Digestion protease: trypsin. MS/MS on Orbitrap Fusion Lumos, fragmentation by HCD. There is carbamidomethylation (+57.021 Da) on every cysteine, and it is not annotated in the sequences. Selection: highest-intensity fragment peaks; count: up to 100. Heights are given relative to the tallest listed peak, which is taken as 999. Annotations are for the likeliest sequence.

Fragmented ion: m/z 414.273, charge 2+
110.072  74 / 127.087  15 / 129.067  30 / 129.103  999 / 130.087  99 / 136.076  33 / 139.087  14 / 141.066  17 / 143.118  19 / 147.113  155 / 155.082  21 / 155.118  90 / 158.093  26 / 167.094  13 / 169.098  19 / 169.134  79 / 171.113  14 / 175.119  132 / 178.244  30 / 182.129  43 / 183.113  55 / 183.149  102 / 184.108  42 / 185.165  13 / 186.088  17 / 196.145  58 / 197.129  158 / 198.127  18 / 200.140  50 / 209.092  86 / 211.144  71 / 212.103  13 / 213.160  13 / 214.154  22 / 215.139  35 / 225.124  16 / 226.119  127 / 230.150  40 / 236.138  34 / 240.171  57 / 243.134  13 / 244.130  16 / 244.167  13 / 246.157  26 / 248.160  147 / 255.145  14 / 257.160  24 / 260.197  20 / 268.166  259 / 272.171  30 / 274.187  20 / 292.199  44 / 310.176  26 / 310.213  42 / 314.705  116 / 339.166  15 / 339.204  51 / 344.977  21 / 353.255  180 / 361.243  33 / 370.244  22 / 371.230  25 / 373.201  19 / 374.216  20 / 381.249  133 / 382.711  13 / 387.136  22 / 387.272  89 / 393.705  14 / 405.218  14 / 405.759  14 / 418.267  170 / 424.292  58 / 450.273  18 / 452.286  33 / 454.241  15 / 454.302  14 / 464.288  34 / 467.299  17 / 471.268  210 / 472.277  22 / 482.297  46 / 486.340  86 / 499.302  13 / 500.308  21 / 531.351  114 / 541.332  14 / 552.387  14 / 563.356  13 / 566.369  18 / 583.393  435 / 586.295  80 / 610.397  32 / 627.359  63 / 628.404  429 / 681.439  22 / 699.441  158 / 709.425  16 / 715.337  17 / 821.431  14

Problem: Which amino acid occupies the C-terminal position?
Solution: K = lysine.

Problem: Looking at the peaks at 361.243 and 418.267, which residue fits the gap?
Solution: The spacing of 57.024 matches glycine (G), whose residue mass is 57.021.

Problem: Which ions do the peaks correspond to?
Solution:
129.103,y1-H2O
130.087,y1-NH3
147.113,y1
182.129,b2-H2O
183.113,b2-NH3
197.129,b4-NH3^2+
200.140,b2
230.150,y2-H2O
248.160,y2
268.166,int(PLG)
314.705,y6^2+
339.204,int(APLG)
361.243,y3
381.249,int(PLGI)
405.759,precursor-NH3^2+
418.267,y4
450.273,b5-NH3
467.299,b5
482.297,int(PLGIT)
531.351,y5
563.356,b6-NH3
610.397,y6-H2O
628.404,y6
699.441,y7

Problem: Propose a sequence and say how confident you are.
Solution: KAPLGITK, probability 99%

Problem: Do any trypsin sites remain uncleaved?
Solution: It contains 1, located after K1.

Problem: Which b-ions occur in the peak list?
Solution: b2 and b5.